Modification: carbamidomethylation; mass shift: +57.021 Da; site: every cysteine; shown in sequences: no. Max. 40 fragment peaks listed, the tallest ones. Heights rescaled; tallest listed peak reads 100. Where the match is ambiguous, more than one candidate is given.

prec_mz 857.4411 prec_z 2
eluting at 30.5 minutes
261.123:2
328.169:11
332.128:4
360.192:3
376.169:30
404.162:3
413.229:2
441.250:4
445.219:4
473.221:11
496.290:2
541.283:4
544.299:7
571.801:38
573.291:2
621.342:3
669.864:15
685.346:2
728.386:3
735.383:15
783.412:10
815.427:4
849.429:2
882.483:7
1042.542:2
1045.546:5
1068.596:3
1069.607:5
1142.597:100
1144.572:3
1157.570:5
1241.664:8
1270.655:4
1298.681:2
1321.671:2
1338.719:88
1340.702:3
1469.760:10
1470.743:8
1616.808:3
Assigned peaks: 413.229 is y3; 541.283 is y4; 783.412 is y6; 882.483 is y7; 1045.546 is y8; 1142.597 is y9; 571.801 is y9^2+; 1241.664 is y10; 621.342 is y10^2+; 1338.719 is y11; 669.864 is y11^2+; 1469.760 is y12; 735.383 is y12^2+; 376.169 is b3; 473.221 is b4; 261.123 is internal-PY; 328.169 is internal-MPV; 360.192 is internal-VPY
Interpretation: PFMPVPYVIEQTHR
ID confidence: very strong
Chemical formula: C80H120N20O20S | Monoisotopic mass: 1712.8708 Da | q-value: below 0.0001 | Stretches of unproven order: P1-F2, I9-E10, T12-R14

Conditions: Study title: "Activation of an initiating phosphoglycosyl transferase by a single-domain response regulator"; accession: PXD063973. Organism: Myxococcus xanthus DK 1622. Conditions of this sample: strain: DK1622 background; material: cells. The proteins had been digested by trypsin. Which instrument and fragmentation? Orbitrap Exploris 480 and HCD.